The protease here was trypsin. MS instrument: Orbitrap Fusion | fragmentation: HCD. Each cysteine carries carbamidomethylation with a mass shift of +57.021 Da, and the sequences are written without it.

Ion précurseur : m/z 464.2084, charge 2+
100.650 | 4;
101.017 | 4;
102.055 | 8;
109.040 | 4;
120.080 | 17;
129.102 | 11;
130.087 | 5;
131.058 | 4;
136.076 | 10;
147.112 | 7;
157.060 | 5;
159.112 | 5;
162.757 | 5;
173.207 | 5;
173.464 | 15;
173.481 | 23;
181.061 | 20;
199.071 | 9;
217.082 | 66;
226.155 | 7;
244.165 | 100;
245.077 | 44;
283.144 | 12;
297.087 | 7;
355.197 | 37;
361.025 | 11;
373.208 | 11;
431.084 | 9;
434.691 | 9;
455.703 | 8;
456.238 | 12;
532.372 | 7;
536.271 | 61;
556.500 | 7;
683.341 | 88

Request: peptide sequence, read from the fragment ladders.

Precursor m/z 464.2084, charge 2+, neutral mass 926.402 Da.

The y ions, taken from the C-terminus, build up from water plus a proton (19.018):
y1 147.112: +128.094 = K
y2 244.165: +97.053 = P
y3 373.208: +129.043 = E
y4 536.271: +163.063 = Y
y5 683.341: +147.070 = F
The last y ion falls 244.07 short of MH+, which corresponds to a gap that could be D + E, or M(+15.99) + P

So far the sequence reads {244.07}FYEPK, with masses in place of the unread parts.

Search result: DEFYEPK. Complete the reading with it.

244.07 = DE (calculated 244.070)
The peptide's calculated mass is 926.402 Da.

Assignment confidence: 0.99
Assigned peaks: E immonium at 102.055, F immonium at 120.080, y1-18 at 129.102, y1-17 at 130.087, Y immonium at 136.076, y1 at 147.112, a2 at 217.082, y2-18 at 226.155, y2 at 244.165, b2 at 245.077, y3-18 at 355.197, y3 at 373.208, y4 at 536.271, y5 at 683.341